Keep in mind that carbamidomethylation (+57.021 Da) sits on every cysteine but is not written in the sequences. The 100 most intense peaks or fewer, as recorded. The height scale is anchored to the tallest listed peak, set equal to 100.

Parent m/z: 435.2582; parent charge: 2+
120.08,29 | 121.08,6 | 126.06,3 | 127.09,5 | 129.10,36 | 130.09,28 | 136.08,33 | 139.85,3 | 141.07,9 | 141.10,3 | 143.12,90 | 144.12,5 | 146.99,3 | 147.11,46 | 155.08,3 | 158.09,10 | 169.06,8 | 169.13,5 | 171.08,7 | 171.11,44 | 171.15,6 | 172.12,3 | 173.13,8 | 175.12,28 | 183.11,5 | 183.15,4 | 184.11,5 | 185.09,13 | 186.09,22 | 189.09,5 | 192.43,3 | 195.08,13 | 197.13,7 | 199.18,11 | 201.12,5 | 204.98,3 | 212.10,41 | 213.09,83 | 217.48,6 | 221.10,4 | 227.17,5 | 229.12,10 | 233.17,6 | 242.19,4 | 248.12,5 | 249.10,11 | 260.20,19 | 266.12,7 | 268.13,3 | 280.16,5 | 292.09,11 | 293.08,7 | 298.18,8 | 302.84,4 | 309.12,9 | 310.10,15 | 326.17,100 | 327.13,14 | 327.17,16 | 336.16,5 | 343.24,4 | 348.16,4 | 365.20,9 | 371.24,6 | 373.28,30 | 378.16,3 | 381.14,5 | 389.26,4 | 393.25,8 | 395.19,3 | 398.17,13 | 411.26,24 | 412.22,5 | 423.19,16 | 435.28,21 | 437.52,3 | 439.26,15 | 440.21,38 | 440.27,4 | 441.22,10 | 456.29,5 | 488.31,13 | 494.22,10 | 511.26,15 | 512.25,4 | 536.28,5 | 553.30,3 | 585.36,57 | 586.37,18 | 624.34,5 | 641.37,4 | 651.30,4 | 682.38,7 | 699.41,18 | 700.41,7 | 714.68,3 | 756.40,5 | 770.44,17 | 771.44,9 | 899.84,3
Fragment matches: PDL internal = 326.17; a2 = 143.12; y5 = 585.36; y1 = 147.11; b2 = 171.11; NPDL internal = 440.21; y1-H2O = 129.10; y3 = 373.28; y1-NH3 = 130.09; y2 = 260.20; y5 iso1 = 586.37; y6 = 699.41; y7 = 770.44; PDL internal iso1 = 327.17; PDLI internal = 439.26; NPD internal = 327.13; y4 = 488.31; ANPD internal = 398.17; NPDL internal iso1 = 441.22; y7 iso1 = 771.44; y6 iso1 = 700.41; y6-NH3 = 682.38; a2 iso1 = 144.12; y2-H2O = 242.19; b2 iso1 = 172.12; b3-NH3 = 268.13
Candidate: VANPDLIK
Est. probability: 0.99
Elemental formula: C39H68N10O12; Monoisotopic mass: 868.5018 Da; Mass error: +0.0 ppm; Bond coverage: 7 of 7; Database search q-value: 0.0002; Source protein: Cold-shock protein (PMI2984, B4EZZ5); Location: 34-41; Species: Proteus mirabilis; Precursor neutral mass: 868.502 Da

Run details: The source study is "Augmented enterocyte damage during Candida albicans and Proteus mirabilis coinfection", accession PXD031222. Species in the dataset: Candida albicans and Proteus mirabilis HI4320. Conditions of this sample: strain: HI4320; medium: KBM cell culture medium; treatment: none (unconditioned medium); time: 5 h. Digestion was done with trypsin. Instrument for these spectra: Q Exactive HF.